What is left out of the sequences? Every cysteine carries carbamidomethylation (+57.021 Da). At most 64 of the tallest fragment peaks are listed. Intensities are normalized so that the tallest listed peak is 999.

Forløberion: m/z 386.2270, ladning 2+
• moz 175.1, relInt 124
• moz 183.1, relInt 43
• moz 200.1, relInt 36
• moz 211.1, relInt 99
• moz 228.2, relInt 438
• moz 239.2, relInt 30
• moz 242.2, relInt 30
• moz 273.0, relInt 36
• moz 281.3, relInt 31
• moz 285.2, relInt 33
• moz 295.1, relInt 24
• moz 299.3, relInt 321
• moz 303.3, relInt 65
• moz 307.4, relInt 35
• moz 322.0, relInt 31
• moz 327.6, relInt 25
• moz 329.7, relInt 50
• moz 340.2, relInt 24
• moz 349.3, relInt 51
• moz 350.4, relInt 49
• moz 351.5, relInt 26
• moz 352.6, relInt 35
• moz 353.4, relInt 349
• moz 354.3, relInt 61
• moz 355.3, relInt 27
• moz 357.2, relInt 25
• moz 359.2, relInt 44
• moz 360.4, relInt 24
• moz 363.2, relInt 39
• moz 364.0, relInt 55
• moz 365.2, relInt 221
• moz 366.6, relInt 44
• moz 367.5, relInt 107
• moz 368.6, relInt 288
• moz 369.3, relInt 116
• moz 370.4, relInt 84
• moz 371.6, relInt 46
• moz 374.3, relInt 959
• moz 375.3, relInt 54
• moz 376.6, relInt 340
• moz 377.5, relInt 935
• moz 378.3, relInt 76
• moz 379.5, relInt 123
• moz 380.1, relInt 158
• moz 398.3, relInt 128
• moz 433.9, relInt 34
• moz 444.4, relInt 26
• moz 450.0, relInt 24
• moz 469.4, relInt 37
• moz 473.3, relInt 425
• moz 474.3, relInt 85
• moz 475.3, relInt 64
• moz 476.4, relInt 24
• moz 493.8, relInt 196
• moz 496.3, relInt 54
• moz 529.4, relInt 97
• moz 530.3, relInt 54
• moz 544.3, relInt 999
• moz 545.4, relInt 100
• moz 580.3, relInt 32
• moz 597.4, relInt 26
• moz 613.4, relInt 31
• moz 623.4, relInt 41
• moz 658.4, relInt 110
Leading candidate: LNAVAQR
P(correct): 99%
Modified residues: none
Formula: C32H58N12O10
Explained intensity: 60%
Neutral mass: 770.439 Da
Residues the ladder does not order: none
Interpreted peaks:
175.1,y1+ +R
303.3,y2+ +Q
374.3,y3+ +A
473.3,y4+ +V
544.3,y5+ +A
658.4,y6+ +N
228.2,b2+ +LN
299.3,b3+ +A
398.3,b4+ +V
469.4,b5+ +A
597.4,b6+ +Q
285.2,y2-H2O+
211.1,b2-NH3+
281.3,b3-H2O+
200.1,a2+
377.5,precursor-H2O++
375.3,y3+ M+1
474.3,y4+ M+1
545.4,y5+ M+1

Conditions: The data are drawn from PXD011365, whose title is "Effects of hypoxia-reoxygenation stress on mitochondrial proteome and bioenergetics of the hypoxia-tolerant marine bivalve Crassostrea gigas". The biological material was derived from Magallana gigas. Experimental condition: material: gill mitochondria; extract: phosphoprotein-enriched mitochondrial proteins. Proteins were proteolysed with trypsin. Fragment masses are of low resolution, good to about 0.5 m/z.